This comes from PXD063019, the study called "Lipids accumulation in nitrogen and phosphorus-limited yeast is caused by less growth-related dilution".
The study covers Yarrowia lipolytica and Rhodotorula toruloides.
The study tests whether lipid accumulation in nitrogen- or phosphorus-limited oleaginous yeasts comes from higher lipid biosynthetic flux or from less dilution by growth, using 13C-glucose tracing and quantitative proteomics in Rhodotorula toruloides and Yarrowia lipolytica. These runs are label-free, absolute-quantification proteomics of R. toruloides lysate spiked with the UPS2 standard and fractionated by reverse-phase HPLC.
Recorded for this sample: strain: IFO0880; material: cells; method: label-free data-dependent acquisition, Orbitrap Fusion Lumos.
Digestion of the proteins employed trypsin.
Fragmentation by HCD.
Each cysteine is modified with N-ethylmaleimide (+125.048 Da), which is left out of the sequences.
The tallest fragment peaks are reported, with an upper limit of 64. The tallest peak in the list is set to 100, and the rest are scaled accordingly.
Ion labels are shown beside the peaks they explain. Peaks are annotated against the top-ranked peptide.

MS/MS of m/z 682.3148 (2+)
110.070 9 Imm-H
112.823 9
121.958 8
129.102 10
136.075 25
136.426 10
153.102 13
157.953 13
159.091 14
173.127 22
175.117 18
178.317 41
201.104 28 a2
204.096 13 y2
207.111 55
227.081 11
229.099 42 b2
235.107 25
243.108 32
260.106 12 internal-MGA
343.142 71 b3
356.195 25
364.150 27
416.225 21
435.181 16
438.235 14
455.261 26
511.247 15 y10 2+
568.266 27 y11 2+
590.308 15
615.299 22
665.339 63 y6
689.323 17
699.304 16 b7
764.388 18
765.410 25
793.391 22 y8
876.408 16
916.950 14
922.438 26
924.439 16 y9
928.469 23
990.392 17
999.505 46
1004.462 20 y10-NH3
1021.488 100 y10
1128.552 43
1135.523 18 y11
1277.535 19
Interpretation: PMNPMGAPQVHQG (99%)
Modifications: none
Elemental formula: C57H90N18O17S2
Monoisotopic mass: 1362.6173 Da
Mass error: -1.6 ppm
Intensity explained: 39%
Backbone bonds with an ion: 6 of 12
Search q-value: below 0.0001
Source protein: Histone H2A (FGENESH: predicted gene_11.162, A0A061B3Q8)
Location: 147-159
Organism: Rhodotorula toruloides
Neutral mass: 1362.615 Da
Order taken from the database: P1-M2, G6-A7, P8-H11, Q12-G13